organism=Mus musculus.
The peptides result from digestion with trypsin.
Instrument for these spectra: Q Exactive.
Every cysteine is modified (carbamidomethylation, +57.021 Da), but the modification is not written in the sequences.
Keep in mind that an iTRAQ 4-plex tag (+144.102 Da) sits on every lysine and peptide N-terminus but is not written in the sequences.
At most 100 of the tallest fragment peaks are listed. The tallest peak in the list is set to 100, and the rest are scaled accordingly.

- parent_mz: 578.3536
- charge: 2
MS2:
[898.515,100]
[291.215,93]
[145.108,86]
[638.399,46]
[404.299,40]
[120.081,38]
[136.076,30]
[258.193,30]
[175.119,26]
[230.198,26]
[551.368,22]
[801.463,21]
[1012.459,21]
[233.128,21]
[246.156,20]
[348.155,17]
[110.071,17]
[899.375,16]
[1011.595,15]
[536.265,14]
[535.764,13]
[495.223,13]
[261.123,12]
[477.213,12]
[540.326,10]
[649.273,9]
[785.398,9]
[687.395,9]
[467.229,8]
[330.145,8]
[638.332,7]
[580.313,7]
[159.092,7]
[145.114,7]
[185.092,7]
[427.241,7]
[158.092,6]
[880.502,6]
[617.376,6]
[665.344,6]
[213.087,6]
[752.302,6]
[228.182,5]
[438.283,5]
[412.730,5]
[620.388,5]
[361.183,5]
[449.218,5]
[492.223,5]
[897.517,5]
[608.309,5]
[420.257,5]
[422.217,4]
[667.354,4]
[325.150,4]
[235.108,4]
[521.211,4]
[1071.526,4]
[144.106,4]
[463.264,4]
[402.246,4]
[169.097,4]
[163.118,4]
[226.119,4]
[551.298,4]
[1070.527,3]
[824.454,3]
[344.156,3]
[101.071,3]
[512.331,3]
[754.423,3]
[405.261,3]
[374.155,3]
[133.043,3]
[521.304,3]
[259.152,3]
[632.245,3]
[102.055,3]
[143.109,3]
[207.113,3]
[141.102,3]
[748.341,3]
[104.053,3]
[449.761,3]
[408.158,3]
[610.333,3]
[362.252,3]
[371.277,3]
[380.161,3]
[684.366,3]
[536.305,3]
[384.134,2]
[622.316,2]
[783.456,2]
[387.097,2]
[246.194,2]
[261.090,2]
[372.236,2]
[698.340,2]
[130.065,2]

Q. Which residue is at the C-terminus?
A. Lysine (K)

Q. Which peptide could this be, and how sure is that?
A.
- IPYSFIK	confident, 99%

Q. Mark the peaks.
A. imm. F (120.081); imm. Y (136.076); intact tag (145.108); int SF-CO (207.113); a1 (230.198); int PY-CO (233.128); int SF (235.108); b1 (258.193); int PY (261.123); y1 (291.215); int PYS-H2O (330.145); int PYS (348.155); y2 (404.299); y6++ (449.761); int PYSF (495.223); y3 (551.368); int PYSFI (608.309); y4-H2O (620.388); y4 (638.399); y5-H2O (783.456); y5 (801.463); y6-H2O (880.502); y6 (898.515)

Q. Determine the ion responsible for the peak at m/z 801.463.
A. The signal at m/z 801.463 corresponds to y5, namely the last 5 residues (YSFIK), charge 1+.

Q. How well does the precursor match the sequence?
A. The deviation from the calculated m/z of 578.3544 is -1.4 ppm.

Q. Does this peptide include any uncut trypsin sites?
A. There are none.